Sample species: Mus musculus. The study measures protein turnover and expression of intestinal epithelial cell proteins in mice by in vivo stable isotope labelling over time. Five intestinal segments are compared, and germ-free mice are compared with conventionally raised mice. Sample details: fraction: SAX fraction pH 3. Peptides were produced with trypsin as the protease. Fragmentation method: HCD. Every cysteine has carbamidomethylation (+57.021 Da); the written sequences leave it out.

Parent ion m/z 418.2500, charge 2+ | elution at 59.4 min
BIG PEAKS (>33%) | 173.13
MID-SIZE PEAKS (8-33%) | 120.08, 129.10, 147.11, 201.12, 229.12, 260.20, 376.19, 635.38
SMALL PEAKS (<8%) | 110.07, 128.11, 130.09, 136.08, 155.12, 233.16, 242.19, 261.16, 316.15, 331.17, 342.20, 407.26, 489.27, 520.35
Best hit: SLDLFIK, 99%
Theoretical neutral mass: 834.4851 Da; Mass error: +0.4 ppm; Share of listed intensity explained: 95%; Bond coverage: 5 of 6; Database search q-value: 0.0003; Source protein: HEAT repeat-containing protein 1 (Heatr1, G3X9B1); Species: Mus musculus; Measured neutral mass: 834.485 Da
Annotation:
120.08	immonium F
129.10	y1-H2O
130.09	y1-NH3
147.11	y1
173.13	a2
201.12	b2
229.12	internal LD
233.16	internal LF-CO
242.19	y2-H2O
260.20	y2
261.16	internal LF
316.15	b3
342.20	internal LDL
376.19	internal DLF
407.26	y3
489.27	internal LDLF
520.35	y4
635.38	y5